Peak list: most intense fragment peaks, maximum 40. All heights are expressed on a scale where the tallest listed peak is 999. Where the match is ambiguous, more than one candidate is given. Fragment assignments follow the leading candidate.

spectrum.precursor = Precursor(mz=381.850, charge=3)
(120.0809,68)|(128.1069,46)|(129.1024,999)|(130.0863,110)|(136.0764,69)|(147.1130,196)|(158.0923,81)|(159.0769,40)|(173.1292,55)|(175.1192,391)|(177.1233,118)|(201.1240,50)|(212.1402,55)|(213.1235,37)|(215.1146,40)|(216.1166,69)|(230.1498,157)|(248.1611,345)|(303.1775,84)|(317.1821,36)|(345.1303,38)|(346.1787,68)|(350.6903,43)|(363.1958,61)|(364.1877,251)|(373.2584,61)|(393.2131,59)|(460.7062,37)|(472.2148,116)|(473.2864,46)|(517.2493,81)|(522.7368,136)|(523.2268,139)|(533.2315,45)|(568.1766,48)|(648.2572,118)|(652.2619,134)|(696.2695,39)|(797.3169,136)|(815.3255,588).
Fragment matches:
- 147.11: y1
- 248.16: y2
- 652.26: y5
- 815.33: y6
- 472.21: y7++
- 522.74: y8++
- 201.12: b2
- 129.10: y1-H2O
- 130.09: y1-NH3
- 230.15: y2-H2O
- 797.32: y6-H2O
- 173.13: a2
- 393.21: TKY internal
- 136.08: immonium Y
Hits:
* VTKYEC(+57.02)DTK (very strong)
Modifications: carbamidomethylation on C6
Calculated monoisotopic mass: 1142.5278 Da
Intensity explained: 60%
Neutral mass: 1142.528 Da

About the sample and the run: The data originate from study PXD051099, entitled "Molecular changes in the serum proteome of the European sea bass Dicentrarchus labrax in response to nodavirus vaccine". The sample analysed here came from Dicentrarchus labrax. Digested with trypsin. Instrument for these spectra: Orbitrap Exploris 480.